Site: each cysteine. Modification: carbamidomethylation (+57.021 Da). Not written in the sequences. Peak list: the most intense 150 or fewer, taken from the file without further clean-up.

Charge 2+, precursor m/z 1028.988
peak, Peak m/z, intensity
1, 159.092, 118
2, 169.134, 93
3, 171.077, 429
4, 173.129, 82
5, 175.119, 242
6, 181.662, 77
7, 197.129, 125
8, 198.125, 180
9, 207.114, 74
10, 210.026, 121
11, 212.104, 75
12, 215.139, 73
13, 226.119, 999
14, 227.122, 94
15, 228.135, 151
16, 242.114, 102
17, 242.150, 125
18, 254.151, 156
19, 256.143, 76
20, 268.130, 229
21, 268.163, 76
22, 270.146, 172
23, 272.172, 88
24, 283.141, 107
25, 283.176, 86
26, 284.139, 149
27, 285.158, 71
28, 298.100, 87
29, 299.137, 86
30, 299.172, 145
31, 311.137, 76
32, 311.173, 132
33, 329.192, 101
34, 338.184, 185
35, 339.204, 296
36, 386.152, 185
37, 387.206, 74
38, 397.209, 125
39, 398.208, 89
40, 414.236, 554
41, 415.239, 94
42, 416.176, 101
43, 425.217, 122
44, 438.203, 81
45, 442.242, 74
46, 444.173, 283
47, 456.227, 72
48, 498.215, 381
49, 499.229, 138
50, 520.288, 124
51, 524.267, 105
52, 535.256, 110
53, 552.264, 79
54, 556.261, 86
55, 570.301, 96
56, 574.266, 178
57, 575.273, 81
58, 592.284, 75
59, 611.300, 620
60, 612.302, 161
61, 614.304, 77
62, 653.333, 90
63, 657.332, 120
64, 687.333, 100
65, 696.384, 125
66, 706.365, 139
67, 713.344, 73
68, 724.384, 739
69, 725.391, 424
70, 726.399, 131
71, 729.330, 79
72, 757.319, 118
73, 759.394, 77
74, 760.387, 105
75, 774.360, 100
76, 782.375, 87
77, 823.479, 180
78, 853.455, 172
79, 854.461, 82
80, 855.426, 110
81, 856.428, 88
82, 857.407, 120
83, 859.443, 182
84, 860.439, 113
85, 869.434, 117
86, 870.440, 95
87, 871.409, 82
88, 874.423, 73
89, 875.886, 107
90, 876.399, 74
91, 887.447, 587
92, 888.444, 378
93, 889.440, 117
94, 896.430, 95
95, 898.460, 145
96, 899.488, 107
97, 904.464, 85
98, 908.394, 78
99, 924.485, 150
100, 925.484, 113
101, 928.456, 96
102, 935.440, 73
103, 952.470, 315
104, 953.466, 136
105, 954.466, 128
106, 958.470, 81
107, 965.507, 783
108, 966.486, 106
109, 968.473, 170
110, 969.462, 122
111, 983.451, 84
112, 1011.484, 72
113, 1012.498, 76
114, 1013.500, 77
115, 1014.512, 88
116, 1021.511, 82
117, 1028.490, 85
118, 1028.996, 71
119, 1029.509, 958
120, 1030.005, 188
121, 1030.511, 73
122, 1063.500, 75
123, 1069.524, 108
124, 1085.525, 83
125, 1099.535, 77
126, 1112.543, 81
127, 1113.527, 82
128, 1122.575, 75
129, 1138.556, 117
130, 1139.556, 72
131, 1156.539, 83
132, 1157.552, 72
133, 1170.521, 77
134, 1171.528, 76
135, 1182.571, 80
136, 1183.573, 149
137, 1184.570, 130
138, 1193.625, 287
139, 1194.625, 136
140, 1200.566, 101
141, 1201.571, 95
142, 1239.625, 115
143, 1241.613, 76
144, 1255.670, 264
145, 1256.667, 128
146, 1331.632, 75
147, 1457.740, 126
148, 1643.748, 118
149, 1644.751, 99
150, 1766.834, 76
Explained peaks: b6 (724.384) | b5 (611.300) | b7 (887.447) | y4 (414.236) | b6 M+1 (725.391) | b4 (498.215) | b7 M+1 (888.444) | int. PQL (339.204) | int. PWC (444.173) | b3 (338.184) | int. CPQ (386.152) | y5 (574.266) | b5 M+1 (612.302) | y3-H2O (299.172) | b6-H2O (706.365) | b6 M+2 (726.399) | y4-NH3 (397.209) | y7 (857.407) | b13 (1643.748) | imm W (159.092) | b7-H2O (869.434) | b7 M+2 (889.440) | b8-H2O (966.486) | int. LHCL (524.267) | b10 (1200.566) | b13 M+1 (1644.751) | b7-H2O M+1 (870.440) | b10 M+1 (1201.571) | y4 M+1 (415.239) | a2 (173.129) | y5 M+1 (575.273) | b10-H2O (1182.571) | y10 (1170.521) | b9 (1099.535) | y10 M+1 (1171.528) | int. CLL (387.206) | p++ (1028.996)
Proposed sequence: SLHCLLYPDTPWCPQLG
Assignment confidence: almost certain
Formula: C93H137N23O26S2
Monoisotopic mass: 2055.9547 Da
Intensity explained: 33%
Backbone bonds with an ion: 9 of 16
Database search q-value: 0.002
From protein: Beta-1,3-N-acetylglucosaminyltransferase manic fringe (MFNG, O00587)
Protein positions: 303-319
Measured neutral mass: 2055.961 Da
Specificity: one end was not made by the enzyme
Stretches of unproven order: S1-H3, P8-D9, P11-W12, P14-G17

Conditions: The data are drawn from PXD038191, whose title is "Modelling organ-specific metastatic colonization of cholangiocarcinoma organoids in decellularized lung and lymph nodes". The analysed material came from Homo sapiens. Sample details: material: decellularized lung tissue. The protease used was trypsin. Setup: Orbitrap Fusion Lumos, HCD.